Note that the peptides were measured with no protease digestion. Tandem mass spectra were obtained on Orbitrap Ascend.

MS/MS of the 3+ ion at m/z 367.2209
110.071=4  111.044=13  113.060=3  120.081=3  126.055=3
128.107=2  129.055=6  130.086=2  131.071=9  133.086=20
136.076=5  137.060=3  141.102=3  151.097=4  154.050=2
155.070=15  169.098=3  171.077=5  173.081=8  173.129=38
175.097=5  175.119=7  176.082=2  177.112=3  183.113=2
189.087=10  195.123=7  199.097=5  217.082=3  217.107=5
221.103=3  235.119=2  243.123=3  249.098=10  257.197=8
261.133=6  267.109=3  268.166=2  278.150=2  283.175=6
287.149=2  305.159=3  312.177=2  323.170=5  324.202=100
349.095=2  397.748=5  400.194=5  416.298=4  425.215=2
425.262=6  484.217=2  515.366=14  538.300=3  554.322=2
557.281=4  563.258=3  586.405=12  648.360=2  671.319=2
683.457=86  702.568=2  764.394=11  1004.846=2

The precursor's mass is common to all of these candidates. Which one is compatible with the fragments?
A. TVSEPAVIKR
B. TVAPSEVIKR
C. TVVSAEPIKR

A fits best.

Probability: 0.98
Matched peaks: 683.46 y6, 173.13 a2, 515.37 y4, 586.41 y5, 175.12 y1, 397.75 y7-18^2, 416.30 y3, 268.17 internal PAV, 183.11 b2-18